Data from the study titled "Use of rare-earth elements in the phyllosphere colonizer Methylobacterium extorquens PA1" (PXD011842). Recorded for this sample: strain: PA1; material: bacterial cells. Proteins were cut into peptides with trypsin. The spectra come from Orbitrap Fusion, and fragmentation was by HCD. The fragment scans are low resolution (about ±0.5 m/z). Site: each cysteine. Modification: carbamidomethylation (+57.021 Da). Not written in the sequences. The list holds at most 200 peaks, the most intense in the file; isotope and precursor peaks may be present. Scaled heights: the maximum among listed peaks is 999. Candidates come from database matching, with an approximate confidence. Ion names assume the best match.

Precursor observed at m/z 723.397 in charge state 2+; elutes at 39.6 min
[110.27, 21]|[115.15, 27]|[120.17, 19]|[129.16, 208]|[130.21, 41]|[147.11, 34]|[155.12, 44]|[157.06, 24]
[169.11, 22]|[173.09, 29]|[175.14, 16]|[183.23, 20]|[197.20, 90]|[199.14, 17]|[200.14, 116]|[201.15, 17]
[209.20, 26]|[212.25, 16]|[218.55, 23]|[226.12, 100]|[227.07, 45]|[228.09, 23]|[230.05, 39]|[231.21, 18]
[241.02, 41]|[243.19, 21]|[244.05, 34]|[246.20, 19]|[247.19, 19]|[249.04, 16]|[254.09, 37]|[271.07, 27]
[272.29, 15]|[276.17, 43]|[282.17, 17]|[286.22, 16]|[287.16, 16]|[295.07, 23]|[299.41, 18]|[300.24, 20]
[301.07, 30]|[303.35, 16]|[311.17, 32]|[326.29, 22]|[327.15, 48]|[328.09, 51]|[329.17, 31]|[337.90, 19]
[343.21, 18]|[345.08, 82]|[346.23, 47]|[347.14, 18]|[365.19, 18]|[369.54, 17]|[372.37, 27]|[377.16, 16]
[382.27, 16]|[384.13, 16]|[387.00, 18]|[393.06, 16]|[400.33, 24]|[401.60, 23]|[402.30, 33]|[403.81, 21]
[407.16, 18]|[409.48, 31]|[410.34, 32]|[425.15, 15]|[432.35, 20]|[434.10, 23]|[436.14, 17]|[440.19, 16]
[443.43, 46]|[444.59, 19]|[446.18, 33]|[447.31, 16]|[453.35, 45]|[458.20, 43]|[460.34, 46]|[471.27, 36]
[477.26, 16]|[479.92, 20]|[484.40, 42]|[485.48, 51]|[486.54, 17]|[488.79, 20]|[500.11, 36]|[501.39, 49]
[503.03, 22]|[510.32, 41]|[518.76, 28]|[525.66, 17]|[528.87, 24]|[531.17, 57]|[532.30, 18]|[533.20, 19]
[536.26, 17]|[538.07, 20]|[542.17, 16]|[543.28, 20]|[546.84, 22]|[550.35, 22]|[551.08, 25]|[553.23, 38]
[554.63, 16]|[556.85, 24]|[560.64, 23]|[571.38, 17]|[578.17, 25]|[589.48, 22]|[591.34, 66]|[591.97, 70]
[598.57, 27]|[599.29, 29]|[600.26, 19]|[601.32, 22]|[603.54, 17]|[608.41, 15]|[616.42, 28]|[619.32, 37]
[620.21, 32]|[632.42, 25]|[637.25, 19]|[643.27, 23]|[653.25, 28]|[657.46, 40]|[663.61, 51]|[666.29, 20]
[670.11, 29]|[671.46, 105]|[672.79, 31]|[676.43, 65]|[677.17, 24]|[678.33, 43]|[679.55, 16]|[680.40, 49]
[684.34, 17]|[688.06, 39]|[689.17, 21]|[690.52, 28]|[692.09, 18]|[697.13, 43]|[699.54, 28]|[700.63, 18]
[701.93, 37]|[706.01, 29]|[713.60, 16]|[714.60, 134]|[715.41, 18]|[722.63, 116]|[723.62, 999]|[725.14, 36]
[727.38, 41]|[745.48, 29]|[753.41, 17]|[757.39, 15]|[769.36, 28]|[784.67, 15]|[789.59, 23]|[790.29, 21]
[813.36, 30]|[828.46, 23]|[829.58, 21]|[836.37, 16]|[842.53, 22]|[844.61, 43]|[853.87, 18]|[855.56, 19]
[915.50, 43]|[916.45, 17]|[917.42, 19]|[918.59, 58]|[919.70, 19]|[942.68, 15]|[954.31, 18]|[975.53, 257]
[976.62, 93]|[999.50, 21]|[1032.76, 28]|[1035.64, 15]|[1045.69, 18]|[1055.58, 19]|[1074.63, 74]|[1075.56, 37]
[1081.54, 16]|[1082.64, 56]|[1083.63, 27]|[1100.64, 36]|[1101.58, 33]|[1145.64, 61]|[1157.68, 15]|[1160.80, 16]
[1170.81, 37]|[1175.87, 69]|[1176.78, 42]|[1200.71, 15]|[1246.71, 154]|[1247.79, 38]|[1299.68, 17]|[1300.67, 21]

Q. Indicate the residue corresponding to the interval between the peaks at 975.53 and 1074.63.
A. For a gap of 99.10, the match is valine (V), with residue mass 99.07.

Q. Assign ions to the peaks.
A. 147.11 = y1 +K; 276.17 = y2 +E; 460.34 = y4 +AL; 589.48 = y5 +E; 676.43 = y6 +S; 789.59 = y7 +I; 918.59 = y8 +E; 975.53 = y9 +G; 1074.63 = y10 +V; 1246.71 = y12 +AT; 688.06 = y13++ +K; 200.14 = b2 +AK; 372.37 = b4 +AT; 471.27 = b5 +V; 657.46 = b7 +GE; 1299.68 = b13; 129.16 = y1-H2O; 571.38 = y5-H2O; 1157.68 = y11-H2O; 183.23 = b2-NH3; 453.35 = b5-H2O; 510.32 = b6-H2O; 753.41 = b8-NH3; 243.19 = a3; 714.60 = p-H2O++; 919.70 = y8 M+1; 976.62 = y9 M+1; 1075.56 = y10 M+1; 1247.79 = y12 M+1

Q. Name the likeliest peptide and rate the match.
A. {"AKATVGEISEALEK": "almost certain"}

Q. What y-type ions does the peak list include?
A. y1, y2, y4, y5, y6, y7, y8, y9, y10, y12 and y13.

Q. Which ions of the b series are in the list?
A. b2, b4, b5, b7 and b13.

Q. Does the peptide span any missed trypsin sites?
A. Yes: after K2 (1 in all).